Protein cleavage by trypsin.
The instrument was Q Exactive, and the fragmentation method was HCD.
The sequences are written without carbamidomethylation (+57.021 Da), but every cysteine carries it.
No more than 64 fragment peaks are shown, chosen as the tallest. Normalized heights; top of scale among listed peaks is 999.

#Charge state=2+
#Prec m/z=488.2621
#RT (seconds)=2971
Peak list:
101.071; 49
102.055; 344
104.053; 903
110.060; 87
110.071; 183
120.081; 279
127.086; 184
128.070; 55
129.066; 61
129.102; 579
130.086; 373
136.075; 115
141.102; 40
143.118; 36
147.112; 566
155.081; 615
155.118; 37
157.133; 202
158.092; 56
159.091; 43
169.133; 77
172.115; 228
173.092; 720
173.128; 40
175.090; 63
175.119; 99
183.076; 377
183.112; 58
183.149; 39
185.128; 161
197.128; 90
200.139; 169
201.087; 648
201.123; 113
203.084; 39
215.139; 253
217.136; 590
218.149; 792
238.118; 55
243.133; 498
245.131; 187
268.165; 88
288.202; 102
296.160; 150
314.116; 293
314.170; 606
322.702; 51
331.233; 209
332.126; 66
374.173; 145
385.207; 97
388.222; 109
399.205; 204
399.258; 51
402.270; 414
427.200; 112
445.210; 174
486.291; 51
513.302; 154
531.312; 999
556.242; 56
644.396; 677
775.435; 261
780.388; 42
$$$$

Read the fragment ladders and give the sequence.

Neutral mass 974.510 Da (precursor m/z 488.2621, 2+).

y series, C-terminal residue first, counted from water plus a proton (19.018):
y1 147.112: +128.094 = K
y2 218.149: +71.037 = A
y3 331.233: +113.084 = L/I
y4 402.270: +71.037 = A
y5 531.312: +129.042 = E
y6 644.396: +113.084 = L/I
y7 775.435: +131.039 = M
MH+ - last y ion: 200.08 = maybe A + E; order not shown

Reading the b ions from the N-terminus, with a proton (1.007) as the start:
b2 201.087: +200.080 = maybe A + E; order not shown
b3 332.126: +131.039 = M
b4 445.210: +113.084 = L/I

That gives [200.080 Da]MLEALAK; these steps do not settle the rest. L = Leu or Ile.

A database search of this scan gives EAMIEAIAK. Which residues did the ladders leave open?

200.080 Da is EA, whose residues add up to 200.080.
Its calculated mass is 974.511 Da, and the precursor gives 974.510.

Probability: 0.99
Identified fragments:
531.312	y5
104.053	imm. M
218.149	y2
173.092	a2
644.396	y6
201.087	b2
314.170	internal IEA
217.136	internal MI-CO
129.102	y1-H2O
147.112	y1
243.133	internal IE
402.270	y4
183.076	b2-H2O
130.086	y1-NH3
102.055	a1
314.116	b3-H2O
775.435	y7
215.139	internal IE-CO
331.233	y3
157.133	internal AI-CO
245.131	internal MI
445.210	b4
200.139	y2-H2O
185.128	internal AI
513.302	y5-H2O
296.160	internal IEA-H2O
374.173	internal MIE
201.123	y2-NH3
427.200	b4-H2O
388.222	y7 2+
385.207	internal EAIA
332.126	b3
175.090	internal AM-CO
556.242	b5-H2O
322.702	y6 2+
203.084	internal AM